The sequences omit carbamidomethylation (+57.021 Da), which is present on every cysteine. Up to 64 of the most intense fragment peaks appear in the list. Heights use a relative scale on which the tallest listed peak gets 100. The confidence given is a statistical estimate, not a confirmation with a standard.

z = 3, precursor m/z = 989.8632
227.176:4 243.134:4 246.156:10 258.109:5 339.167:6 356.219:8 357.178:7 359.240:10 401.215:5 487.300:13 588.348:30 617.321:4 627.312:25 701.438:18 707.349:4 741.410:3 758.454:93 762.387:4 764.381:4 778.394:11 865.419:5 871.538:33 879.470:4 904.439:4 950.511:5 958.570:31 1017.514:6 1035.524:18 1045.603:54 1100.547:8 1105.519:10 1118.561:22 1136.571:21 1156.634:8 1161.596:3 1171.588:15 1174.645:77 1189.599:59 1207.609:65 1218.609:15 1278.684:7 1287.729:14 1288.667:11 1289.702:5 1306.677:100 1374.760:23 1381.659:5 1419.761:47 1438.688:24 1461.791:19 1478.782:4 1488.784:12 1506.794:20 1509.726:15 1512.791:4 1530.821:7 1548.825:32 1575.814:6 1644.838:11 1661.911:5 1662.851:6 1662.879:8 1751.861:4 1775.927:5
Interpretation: EQVAAAHASGLTAVISSSIESSLGLTQLAR
Est. probability: 99%
Molecular formula: C126H215N37O45 | Theoretical neutral mass: 2966.5673 Da | Precursor error: +0.2 ppm | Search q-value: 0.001 | Precursor neutral mass: 2966.568 Da | Order not shown by the fragments: E1-Q2, A4-H7, A8-S9, G10-L11, A29-R30
Fragment assignments:
- 246.156: y2
- 359.240: y3
- 487.300: y4
- 588.348: y5
- 701.438: y6
- 758.454: y7
- 871.538: y8
- 958.570: y9
- 1045.603: y10
- 1174.645: y11
- 1287.729: y12
- 1374.760: y13
- 1461.791: y14
- 1548.825: y15
- 1661.911: y16
- 258.109: b2
- 357.178: b3
- 707.349: b7
- 865.419: b9
- 1035.524: b11
- 1136.571: b12
- 1207.609: b13
- 1306.677: b14
- 1419.761: b15
- 1506.794: b16
- 1156.634: y11-H2O
- 1530.821: y15-H2O
- 339.167: b3-H2O
- 1017.514: b11-H2O
- 1118.561: b12-H2O
- 1189.599: b13-H2O
- 1288.667: b14-H2O
- 1488.784: b16-H2O
- 1575.814: b17-H2O
- 1662.851: b18-H2O
- 1775.927: b19-H2O
- 1278.684: a14
- 243.134: int IE

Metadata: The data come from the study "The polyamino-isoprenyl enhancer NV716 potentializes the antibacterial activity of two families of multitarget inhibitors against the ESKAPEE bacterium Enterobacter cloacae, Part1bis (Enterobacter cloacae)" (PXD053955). Taxon: Enterobacter cloacae. Experimental condition: strain: ATCC 23355; material: cell lysate; extract: streptavidin enrichment of click-labelled proteins. The digest was prepared with trypsin. These spectra were measured on Q Exactive Plus. Charge deconvolution was applied to those fragments whose charge was readable.